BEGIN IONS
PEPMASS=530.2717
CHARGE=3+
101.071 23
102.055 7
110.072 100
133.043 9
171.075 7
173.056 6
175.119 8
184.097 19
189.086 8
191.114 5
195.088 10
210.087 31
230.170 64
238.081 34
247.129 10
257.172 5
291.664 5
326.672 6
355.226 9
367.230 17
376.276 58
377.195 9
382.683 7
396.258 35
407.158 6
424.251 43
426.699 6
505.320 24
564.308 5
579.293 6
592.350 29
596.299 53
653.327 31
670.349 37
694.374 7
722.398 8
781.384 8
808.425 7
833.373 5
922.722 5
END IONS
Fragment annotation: 110.072 Imm-H, 230.170 whole tag, 376.276 y1, 596.299 b4, 424.251 b2, 396.258 a2, 653.327 b5, 592.350 y3, 505.320 y2, 101.071 Imm-Q, 195.088 internal HG, 781.384 b6, 808.425 y5, 382.683 b6-NH3^2+, 102.055 Imm-E, 173.056 internal GD
Sequence: (tmt)-GHGDGQSESEK(tmt) (prob. 99%)
Modifications: a TMT 6/10/11-plex tag on the N-terminus and a TMT 6/10/11-plex tag on K11
Molecular formula: C59[13C]8H107N17[15N]2O25
Calculated mass: 1587.7895 Da
Mass error: +2.4 ppm
Intensity explained: 65%
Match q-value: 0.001
Source protein: Protein prune homolog 2 (PRUNE2, Q8WUY3)
Taxon: Homo sapiens
Observed mass: 1587.793 Da

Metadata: Sample from Homo sapiens. Recorded for this sample: strain: HepaRG. Enzyme used for proteolysis: trypsin.